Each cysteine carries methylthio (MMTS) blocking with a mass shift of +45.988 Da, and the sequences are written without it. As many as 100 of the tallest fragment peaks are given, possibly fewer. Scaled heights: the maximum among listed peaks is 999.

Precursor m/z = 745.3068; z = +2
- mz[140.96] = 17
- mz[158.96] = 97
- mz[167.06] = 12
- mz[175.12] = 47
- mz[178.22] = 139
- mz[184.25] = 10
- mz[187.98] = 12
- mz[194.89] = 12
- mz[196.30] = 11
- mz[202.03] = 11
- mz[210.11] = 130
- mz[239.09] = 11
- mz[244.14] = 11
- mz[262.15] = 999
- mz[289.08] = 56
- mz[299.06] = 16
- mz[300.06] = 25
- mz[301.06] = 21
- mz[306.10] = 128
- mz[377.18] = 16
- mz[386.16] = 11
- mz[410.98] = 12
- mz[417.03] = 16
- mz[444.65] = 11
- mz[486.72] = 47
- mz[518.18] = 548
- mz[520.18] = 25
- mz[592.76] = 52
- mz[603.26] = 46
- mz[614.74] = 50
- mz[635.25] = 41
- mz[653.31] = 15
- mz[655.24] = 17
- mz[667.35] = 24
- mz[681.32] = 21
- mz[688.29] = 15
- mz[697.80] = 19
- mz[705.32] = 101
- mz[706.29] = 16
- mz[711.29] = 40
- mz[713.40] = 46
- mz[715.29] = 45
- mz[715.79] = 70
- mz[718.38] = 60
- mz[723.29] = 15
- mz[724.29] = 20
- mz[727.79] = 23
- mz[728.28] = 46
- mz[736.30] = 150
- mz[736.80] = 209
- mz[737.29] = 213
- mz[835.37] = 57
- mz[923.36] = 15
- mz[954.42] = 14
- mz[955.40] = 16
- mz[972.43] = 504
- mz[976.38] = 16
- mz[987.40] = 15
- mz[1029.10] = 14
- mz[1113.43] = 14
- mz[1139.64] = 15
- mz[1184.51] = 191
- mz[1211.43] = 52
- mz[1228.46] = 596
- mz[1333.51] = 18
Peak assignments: y1 +R at 175.12 | y2 +S at 262.15 | y3 +D at 377.18 | y7 at 835.37 | y8 +H at 972.43 | y8^2 at 486.72 | y10 +PD at 1184.51 | y10^2 at 592.76 | b2 +CR at 306.10 | b4 +PD at 518.18 | b5 +H at 655.24 | b8 +GYT at 976.38 | b9 +H at 1113.43 | b10 +D at 1228.46 | b10^2 at 614.74 | y2-H2O at 244.14 | y8-H2O at 954.42 | y8-NH3 at 955.40 | b2-NH3 at 289.08 | b10-NH3 at 1211.43 | parent-H2O^2 at 736.30 | parent-NH3^2 at 736.80 | parent-NH3^2+i at 737.29
Sequence: CRPDHGYTHDSR (very high)
Calculated monoisotopic mass: 1488.5987 Da
Explained intensity: 75%
Bonds covered: 7 of 11
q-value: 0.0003
From protein: E3 ubiquitin-protein ligase TRIP12 (Trip12, G5E870)
Species: Mus musculus
Measured neutral mass: 1488.599 Da
Specificity: one end was not made by the enzyme
Residues the ladder does not order: C1-R2, P3-D4, G6-T8

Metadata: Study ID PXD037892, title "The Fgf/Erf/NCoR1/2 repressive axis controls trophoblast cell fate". Taxonomy: Mus musculus. Recorded for this sample: strain: TSGFP trophoblast stem cell line; material: trophoblast stem cells; genotype: Tbl1x-3xFlag overexpression; treatment: PD0325901; dose: 3 µM; extract: anti-FLAG co-immunoprecipitation of nuclear extract, on-bead digest; method: Orbitrap Fusion Lumos. The proteins were cleaved with trypsin. Fragment ions were generated by HCD.